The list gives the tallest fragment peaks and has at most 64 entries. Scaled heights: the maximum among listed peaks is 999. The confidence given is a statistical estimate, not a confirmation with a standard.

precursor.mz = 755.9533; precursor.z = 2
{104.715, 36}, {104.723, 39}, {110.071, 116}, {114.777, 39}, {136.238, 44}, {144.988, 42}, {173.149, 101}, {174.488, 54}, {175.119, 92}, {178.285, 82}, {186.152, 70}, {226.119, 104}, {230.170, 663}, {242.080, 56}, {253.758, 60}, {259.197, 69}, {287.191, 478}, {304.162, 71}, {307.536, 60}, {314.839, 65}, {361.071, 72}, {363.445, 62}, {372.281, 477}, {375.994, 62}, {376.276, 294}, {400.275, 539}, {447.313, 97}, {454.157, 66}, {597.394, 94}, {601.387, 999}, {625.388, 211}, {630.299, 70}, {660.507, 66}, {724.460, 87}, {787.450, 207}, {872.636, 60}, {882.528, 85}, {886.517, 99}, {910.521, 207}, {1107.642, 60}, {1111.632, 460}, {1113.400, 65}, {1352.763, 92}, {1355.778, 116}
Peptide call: [+229.1629]-GLPGAVGEPGAK[+229.1629] (firm, 99%)
Modifications: a TMT 6/10/11-plex tag on the N-terminus and a TMT 6/10/11-plex tag on K12
Molecular formula: C62[13C]8H117N15[15N]2O19
Share of listed intensity explained: 74%
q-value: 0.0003
Measured neutral mass: 1509.892 Da
Explained peaks:
y4	601.387
cleaved tag	230.170
b2	400.275
b1	287.191
a2	372.281
y10	1111.632
y1	376.276
b5	625.388
y6	787.450
b8	910.521
internal-PGA	226.119
y7	886.517
y2	447.313
a5	597.394
b6	724.460
a8	882.528
a1	259.197

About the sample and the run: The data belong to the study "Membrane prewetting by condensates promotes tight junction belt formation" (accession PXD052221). The sample was taken from Canis lupus familiaris. Sample details: strain: MDCK-II. Digested with trypsin. The mass spectrometer was Orbitrap Fusion Lumos.